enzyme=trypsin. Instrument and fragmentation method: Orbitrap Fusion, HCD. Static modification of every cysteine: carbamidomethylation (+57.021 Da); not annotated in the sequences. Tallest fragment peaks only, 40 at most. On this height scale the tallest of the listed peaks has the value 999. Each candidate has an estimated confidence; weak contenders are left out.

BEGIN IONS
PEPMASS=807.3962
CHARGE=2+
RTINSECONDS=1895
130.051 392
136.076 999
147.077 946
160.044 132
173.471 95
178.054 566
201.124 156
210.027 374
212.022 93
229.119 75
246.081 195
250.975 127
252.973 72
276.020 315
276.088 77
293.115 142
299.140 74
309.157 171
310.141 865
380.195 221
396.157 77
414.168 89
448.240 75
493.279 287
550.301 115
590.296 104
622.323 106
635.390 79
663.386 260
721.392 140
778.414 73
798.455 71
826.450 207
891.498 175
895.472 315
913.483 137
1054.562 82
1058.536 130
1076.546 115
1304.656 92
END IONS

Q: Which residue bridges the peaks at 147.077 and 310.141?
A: They sit 163.064 apart, and that matches tyrosine (Y) (residue mass 163.063).

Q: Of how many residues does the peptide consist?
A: Residue count: 14.

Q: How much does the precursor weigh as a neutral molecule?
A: 1612.778 Da, from (m/z − 1.00728) × 2.

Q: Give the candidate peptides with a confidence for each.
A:
1) EVPPNALGLYSYYQ, 99%

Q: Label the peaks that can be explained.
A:
mz,ion
130.05,y1-NH3
136.08,Y immonium
147.08,y1
201.12,a2
229.12,b2
293.12,y2-NH3
309.16,internal PPN
310.14,y2
380.20,internal PPNA
396.16,internal YSY-H2O
414.17,internal YSY
493.28,internal PPNAL
550.30,internal PPNALG
590.30,b6-H2O
721.39,b7
778.41,b8
891.50,b9
1054.56,b10
1304.66,b12